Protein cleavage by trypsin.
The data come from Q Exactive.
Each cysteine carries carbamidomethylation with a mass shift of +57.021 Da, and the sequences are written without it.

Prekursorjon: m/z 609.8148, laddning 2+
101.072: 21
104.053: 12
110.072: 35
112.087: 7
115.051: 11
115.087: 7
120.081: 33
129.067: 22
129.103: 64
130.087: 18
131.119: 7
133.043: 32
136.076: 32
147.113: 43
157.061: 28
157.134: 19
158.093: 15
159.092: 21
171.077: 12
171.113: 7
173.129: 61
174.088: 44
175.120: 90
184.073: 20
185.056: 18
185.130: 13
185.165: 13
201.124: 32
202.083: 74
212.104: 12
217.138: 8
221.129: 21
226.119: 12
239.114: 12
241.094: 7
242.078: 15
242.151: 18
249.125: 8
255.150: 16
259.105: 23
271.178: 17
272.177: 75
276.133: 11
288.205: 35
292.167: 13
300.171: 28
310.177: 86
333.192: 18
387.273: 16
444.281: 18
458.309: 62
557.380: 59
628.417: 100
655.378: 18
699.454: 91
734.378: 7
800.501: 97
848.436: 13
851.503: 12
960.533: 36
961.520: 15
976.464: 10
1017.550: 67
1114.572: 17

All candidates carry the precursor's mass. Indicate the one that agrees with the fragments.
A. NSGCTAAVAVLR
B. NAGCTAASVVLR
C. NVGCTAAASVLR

Candidate A, NSGCTAAVAVLR. b and y ions matched: 12 for A, 3 for B and 3 for C.

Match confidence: 0.99
Explained peaks: immonium R-NH3 = 112.087, immonium C(cam) = 133.043, y1-NH3 = 158.093, AV internal = 171.113, a2 = 174.088, y1 = 175.120, b2-H2O = 184.073, b2-NH3 = 185.056, b2 = 202.083, b3-H2O = 241.094, b3-NH3 = 242.078, AAV internal = 242.151, b3 = 259.105, y2-NH3 = 271.178, y2 = 288.205, y3 = 387.273, y4 = 458.309, y5 = 557.380, y6 = 628.417, y7 = 699.454, y8 = 800.501, y9 = 960.533, y10 = 1017.550